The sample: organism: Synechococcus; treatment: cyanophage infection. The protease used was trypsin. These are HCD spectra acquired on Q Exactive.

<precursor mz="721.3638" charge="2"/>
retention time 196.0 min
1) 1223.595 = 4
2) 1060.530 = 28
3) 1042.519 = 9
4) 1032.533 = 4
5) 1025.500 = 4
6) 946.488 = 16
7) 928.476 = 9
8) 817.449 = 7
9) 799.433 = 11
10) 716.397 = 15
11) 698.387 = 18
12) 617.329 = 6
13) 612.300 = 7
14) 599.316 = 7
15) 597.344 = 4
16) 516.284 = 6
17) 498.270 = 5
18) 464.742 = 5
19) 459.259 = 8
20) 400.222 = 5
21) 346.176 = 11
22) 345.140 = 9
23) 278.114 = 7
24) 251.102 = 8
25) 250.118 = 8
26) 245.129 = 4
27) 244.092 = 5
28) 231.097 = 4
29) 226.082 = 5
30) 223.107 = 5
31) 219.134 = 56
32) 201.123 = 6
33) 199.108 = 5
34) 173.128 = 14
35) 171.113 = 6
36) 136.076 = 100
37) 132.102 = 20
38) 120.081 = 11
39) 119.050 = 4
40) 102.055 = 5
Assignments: {"132.102": "y1 +L", "219.134": "y2 +S", "199.108": "b2 +TP", "346.176": "b3 +F", "459.259": "b4 +L", "516.284": "b5 +G", "617.329": "b6 +T", "716.397": "b7 +V", "817.449": "b8 +T", "946.488": "b9 +E", "1060.530": "b10 +N", "1223.595": "b11 +Y", "201.123": "y2-18", "498.270": "b5-18", "599.316": "b6-18", "698.387": "b7-18", "799.433": "b8-18", "928.476": "b9-18", "1042.519": "b10-18", "171.113": "a2", "1032.533": "a10", "223.107": "int(YS-28)", "226.082": "int(EN-18)", "231.097": "int(TE)", "244.092": "int(EN)", "245.129": "int(PF)", "250.118": "int(NY-28)", "251.102": "int(YS)", "278.114": "int(NY)", "345.140": "int(TEN)", "102.055": "immonium E", "120.081": "immonium F", "136.076": "immonium Y"}
What it could be:
1. TPFLGTVTENYSL (secure, 99%)
PTMs: none
Calculated mass: 1440.7137 Da
Matched intensity: 91%
Cleavages seen: 11 of 12